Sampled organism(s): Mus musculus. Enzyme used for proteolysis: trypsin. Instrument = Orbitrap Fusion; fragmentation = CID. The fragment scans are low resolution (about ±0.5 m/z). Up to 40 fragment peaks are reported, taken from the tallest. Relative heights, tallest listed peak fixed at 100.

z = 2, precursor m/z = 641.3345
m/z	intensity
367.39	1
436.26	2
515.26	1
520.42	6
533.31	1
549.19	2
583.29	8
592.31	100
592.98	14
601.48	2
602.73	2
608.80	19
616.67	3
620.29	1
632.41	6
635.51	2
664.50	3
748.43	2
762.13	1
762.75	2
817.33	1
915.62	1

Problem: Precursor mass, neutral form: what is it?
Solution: Evaluating 2 × (m/z − 1.00728) gives 1280.654 Da.

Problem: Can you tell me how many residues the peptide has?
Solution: The peptide is 7 residues long.

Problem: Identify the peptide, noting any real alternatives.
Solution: [+229.1629]-HS[+79.9663]LDGSK[+229.1629]
Reliability: 98%
Could also be: n/a

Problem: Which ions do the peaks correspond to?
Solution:
b1 367.39
b2-H3PO4 436.26
y3 520.42
parent-H3PO4++ 592.31
parent-H2O++ 632.41
b4-H3PO4 664.50

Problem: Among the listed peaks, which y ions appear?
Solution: y3.

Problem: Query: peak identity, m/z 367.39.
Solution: The signal at m/z 367.39 is annotated b1: the first residue (H), charge 1+.